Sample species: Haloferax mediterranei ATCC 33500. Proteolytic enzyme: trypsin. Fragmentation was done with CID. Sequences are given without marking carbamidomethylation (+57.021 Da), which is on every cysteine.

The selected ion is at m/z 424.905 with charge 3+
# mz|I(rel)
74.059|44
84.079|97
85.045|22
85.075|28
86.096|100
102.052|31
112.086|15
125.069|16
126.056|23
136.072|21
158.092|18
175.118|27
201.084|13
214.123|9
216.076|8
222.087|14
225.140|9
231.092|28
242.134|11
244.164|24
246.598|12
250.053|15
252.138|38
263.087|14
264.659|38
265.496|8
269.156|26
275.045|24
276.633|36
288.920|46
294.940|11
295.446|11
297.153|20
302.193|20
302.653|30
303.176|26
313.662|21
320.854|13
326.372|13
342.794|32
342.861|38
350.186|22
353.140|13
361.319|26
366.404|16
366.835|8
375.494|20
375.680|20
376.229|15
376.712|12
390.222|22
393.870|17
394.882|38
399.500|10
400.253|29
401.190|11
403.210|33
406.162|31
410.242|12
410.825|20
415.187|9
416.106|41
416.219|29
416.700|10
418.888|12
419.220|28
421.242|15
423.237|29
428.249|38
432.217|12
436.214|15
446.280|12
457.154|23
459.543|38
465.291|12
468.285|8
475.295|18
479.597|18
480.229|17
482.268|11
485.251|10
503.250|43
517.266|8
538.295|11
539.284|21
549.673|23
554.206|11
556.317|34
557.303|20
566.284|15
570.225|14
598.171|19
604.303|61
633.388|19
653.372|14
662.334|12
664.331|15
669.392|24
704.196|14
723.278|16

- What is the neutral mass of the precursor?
  Computed: 1271.693 Da. Method: (m/z − 1.00728) × 3.

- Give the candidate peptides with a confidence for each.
  KGEIQITAEQR, probability 99%

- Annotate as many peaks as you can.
  74.059 immonium T; 84.079 immonium K-17; 86.096 immonium L/I; 112.086 immonium R-17; 158.092 y1-17; 175.118 y1; 297.153 b3-18; 302.653 y5^2; 303.176 y2; 350.186 y6-18^2; 400.253 a4; 410.242 b4-18; 415.187 y3-17; 419.220 prec-17^3; 421.242 b8^2; 428.249 b4; 432.217 y3; 485.251 y4-18; 503.250 y4; 538.295 b5-18; 539.284 b5-17; 604.303 y5; 669.392 b6

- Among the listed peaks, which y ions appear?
  y1, y2, y3, y4 and y5.

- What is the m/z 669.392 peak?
  mz=669.392; ion=b6; description=the first 6 residues (KGEIQI), charge 1+

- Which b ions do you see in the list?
  b4, b6 and b8.

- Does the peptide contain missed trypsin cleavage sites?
  Missed sites: 1, after K1.